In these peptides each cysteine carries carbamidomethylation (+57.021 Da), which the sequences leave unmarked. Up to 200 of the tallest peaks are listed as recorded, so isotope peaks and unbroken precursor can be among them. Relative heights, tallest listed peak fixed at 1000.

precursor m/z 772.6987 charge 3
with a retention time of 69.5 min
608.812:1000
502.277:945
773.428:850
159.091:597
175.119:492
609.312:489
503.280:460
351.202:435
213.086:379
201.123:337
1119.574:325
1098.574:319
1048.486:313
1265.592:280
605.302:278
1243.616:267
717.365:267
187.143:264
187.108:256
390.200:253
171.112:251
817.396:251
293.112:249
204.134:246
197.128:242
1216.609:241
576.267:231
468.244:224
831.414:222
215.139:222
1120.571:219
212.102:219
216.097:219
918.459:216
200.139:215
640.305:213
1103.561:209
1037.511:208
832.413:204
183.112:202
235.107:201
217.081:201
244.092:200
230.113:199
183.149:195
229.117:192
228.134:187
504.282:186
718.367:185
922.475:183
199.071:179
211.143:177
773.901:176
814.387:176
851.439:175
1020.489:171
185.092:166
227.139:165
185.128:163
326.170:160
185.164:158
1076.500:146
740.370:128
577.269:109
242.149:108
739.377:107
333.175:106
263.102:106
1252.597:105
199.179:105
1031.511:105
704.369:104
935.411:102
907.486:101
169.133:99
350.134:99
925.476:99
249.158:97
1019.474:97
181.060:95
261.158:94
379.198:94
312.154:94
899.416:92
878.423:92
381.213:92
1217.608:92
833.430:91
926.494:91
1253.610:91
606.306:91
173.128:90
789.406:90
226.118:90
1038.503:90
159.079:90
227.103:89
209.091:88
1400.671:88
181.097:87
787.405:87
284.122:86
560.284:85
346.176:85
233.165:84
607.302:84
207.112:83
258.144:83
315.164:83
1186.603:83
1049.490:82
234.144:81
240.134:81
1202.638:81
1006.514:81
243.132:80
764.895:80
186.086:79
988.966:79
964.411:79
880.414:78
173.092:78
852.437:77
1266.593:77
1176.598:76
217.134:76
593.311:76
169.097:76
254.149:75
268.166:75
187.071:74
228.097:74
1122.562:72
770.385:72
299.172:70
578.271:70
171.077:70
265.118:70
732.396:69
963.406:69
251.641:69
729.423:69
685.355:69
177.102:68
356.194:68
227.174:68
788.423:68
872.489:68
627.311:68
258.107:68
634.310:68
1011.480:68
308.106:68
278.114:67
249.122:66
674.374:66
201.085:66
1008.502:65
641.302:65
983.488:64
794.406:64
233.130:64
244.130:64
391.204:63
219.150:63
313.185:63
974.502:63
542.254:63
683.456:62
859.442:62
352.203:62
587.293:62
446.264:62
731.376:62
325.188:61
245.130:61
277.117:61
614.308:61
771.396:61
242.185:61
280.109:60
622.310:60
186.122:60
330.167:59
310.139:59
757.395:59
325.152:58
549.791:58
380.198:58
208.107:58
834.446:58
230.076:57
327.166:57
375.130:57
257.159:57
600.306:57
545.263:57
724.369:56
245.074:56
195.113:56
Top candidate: QPGLFDVCFSQDAFVHSFSK, 0.90
Mods: only the fixed ones | Calculated monoisotopic mass: 2315.0681 Da | Intensity explained: 9% | Bonds covered: 10 of 19 | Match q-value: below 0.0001 | Residues the ladder does not order: Q1-P2, G3-F9, S10-Q11, S19-K20
Fragment annotation: b2-H2O = 208.107; b2-NH3 = 209.091; b2 = 226.118; y2 = 234.144; b4-NH3 = 379.198; y3 = 381.213; y4 = 468.244; y5-H2O = 587.293; y5 = 605.302; y5 M+1 = 606.306; b6-H2O = 640.305; y6 = 704.369; b7-H2O = 739.377; y7-H2O = 833.430; y7 = 851.439; y7 M+1 = 852.437; y8 = 922.475; y9 = 1037.511; y11 = 1252.597; y11 M+1 = 1253.610

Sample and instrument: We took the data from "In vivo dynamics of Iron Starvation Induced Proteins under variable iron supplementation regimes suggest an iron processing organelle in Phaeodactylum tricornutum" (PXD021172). The analysed material came from Phaeodactylum tricornutum. The sample: material: cells. Protease used: trypsin. MS instrument: Q Exactive Plus.